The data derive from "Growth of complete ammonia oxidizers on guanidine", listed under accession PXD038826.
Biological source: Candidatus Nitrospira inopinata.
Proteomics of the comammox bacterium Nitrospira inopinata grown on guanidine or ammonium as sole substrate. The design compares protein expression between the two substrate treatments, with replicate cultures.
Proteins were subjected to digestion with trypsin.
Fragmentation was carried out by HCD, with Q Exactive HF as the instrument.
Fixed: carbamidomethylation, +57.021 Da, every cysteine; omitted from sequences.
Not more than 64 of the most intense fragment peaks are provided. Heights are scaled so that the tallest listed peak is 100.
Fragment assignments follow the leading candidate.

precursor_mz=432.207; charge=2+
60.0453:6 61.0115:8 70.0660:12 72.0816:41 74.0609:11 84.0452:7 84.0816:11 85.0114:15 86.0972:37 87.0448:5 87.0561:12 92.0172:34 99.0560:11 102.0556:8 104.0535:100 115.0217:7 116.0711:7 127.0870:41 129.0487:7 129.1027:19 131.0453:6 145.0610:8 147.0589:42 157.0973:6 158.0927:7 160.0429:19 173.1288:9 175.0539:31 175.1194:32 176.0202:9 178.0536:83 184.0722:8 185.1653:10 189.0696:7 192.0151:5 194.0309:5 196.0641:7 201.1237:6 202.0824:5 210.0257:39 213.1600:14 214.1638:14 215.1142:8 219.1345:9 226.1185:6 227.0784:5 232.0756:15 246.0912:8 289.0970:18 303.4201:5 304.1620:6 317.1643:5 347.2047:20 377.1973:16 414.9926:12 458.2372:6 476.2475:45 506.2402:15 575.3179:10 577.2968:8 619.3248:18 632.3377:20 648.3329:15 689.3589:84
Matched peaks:
* 175.1194 = y1
* 347.2047 = y3
* 476.2475 = y4
* 575.3179 = y5
* 632.3377 = y6
* 689.3589 = y7
* 175.0539 = b1
* 232.0756 = b2
* 289.0970 = b3
* 158.0927 = y1-NH3
* 458.2372 = y4-H2O
* 147.0589 = a1
* 129.1027 = internal GV-CO
* 157.0973 = internal GV
* 72.0816 = Imm-V
* 74.0609 = Imm-T
* 84.0452 = Imm-E-H2O
* 102.0556 = Imm-E
* 104.0535 = Imm-M
Peptide candidates:
1) [Carbamyl]-MGGVEATR (very likely, 90%)
Modifications: carbamylation on the N-terminus
Chemical formula: C33H58N12O13S
Explained intensity: 46%
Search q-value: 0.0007
From protein: Transcriptional regulatory protein LiaR (liaR, A0A0S4KSB2)
Residues: 62-69
Neutral mass: 862.399 Da